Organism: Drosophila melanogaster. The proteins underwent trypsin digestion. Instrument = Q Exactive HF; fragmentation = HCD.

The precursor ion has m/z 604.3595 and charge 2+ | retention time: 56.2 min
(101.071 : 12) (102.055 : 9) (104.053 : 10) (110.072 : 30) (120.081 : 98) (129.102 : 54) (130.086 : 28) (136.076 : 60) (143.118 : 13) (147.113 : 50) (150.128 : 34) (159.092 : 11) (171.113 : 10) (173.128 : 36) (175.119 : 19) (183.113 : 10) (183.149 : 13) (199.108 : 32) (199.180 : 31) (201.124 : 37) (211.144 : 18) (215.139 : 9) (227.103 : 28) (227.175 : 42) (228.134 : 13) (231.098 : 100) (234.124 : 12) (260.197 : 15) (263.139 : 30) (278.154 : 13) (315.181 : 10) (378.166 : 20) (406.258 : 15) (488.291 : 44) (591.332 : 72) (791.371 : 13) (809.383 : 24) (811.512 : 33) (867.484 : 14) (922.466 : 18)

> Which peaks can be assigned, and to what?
{"102.055": "imm E", "104.053": "imm M", "129.102": "y1-H2O", "130.086": "y1-NH3", "143.118": "a2", "147.113": "y1", "171.113": "b2", "278.154": "y2", "406.258": "y7²⁺", "488.291": "y4", "811.512": "y7"}

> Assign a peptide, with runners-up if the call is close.
VAPEPLIPLMK - very strong

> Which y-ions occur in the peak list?
y1, y2, y4 and y7.

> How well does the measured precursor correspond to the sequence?
A theoretical m/z of 604.3596 puts the error at -0.1 ppm.

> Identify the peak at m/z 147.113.
The peak at m/z 147.113 belongs to y1, i.e. the last residue (K), charge 1+.